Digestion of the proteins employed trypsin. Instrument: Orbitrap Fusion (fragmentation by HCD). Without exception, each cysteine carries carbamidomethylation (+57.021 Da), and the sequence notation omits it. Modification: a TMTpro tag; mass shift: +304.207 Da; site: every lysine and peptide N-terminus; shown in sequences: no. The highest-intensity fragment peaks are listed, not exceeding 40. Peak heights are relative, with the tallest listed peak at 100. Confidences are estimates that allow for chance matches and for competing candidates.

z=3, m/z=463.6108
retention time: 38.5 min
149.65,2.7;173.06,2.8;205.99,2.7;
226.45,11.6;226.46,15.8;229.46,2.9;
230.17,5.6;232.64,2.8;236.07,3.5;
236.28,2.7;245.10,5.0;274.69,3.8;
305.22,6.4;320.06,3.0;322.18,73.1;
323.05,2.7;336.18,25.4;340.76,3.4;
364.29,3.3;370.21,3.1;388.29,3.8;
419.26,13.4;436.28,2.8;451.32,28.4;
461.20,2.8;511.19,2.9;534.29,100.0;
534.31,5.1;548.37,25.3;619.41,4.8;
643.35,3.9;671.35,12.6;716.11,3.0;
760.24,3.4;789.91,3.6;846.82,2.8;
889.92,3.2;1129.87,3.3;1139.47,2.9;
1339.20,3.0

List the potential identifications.
NDHVAPK (very high, 99%)

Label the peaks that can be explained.
y1 at 451.32, y2 at 548.37, y2^2+ at 274.69, y3 at 619.41, b1 at 419.26, b2 at 534.29, b3 at 671.35, b3^2+ at 336.18, a3 at 643.35, cleaved tag at 305.22